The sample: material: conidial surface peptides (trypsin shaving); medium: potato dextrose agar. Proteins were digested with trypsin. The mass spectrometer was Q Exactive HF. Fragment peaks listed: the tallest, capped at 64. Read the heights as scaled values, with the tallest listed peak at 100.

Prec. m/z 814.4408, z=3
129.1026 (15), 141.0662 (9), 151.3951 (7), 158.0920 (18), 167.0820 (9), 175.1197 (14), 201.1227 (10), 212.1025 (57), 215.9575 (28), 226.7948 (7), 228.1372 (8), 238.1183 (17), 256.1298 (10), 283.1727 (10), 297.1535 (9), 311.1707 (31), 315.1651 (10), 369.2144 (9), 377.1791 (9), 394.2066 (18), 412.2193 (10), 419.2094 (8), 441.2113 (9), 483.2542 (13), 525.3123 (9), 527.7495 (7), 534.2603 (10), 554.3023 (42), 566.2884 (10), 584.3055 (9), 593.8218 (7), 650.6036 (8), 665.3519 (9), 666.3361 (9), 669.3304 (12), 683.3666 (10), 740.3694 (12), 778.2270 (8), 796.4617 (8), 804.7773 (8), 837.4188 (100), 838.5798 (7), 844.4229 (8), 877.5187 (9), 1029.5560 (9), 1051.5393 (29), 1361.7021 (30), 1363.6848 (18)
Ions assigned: a2+ 158.09, y1+ 175.12, internal APS-H2O 238.12, internal APS 256.13, internal NTV-H2O 297.15, internal VPN 311.17, internal NTV 315.17, internal PSAL 369.21, internal PNVT 412.22, y7++ 419.21, b5+ 441.21, internal PSALN 483.25, b6+ 554.30, internal PSALNT 584.31, y5+ 669.33, y6+ 740.37, y7+ 837.42, y9+ 1051.54, y12+ 1361.70
Leading candidate: NAPSALNTVIVPNVTLPADLHER - 90%
Modifications: none | Calculated monoisotopic mass: 2440.3074 Da | Matched intensity: 53% | Cleavages seen: 8 of 22 | Observed mass: 2440.301 Da | Order not fixed by the main ion series: N1-A5, N7-V11, P12-V14, T15-L16, D19-E22